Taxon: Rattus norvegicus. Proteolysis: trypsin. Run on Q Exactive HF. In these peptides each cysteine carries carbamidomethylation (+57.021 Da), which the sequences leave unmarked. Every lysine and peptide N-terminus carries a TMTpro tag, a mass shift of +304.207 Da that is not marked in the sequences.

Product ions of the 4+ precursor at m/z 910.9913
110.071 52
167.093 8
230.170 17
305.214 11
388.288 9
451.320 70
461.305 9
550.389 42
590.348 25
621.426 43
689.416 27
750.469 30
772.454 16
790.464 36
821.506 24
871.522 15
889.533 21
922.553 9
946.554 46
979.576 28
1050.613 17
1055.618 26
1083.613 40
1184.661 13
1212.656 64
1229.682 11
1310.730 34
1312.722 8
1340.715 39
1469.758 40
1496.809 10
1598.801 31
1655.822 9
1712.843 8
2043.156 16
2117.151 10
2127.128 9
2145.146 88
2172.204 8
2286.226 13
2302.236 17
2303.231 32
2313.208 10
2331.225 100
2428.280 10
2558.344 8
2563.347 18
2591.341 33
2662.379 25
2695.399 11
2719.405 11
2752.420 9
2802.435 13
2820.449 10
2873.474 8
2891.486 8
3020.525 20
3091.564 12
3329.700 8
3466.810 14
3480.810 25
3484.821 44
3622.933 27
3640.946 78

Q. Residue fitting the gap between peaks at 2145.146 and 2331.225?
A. Measured gap 186.079 versus residue mass 186.079: a match to tryptophan (W).

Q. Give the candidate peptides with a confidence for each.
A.
- GVEVTVGHEQEEGGKWPYAGTAEAVK, 99%

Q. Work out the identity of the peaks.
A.
H immonium 110.071
whole tag 305.214
y1 451.320
b2 461.305
y2 550.389
b3 590.348
y3 621.426
b4 689.416
y4 750.469
b5-H2O 772.454
b5 790.464
y5 821.506
b6-H2O 871.522
b6 889.533
y6 922.553
b7 946.554
y7 979.576
y8 1050.613
a8 1055.618
b8 1083.613
a9 1184.661
b9 1212.656
y10 1310.730
a10 1312.722
b10 1340.715
b11 1469.758
y11 1496.809
b12 1598.801
b13 1655.822
b14 1712.843
y14 2043.156
a15 2117.151
b15-H2O 2127.128
b15 2145.146
y15 2172.204
a16 2303.231
b16-H2O 2313.208
b16 2331.225
b17 2428.280
y18 2558.344
a18 2563.347
b18 2591.341
b19 2662.379
y19 2695.399
b20 2719.405
y20 2752.420
b21-H2O 2802.435
b21 2820.449
b22-H2O 2873.474
b22 2891.486
b23 3020.525
b24 3091.564
p 3640.946

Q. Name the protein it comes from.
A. ES1 protein homolog, mitochondrial (P56571), residues 187 to 212; it is shared, with other genes numbering 1.

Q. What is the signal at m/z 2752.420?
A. It is y20 at m/z 2752.420: the last 20 residues (GHEQEEGGKWPYAGTAEAVK), charge 1+.

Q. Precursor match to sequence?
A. The theoretical value, m/z 910.9911, yields a relative error of +0.2 ppm.

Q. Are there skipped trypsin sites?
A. 1 in total, after K15.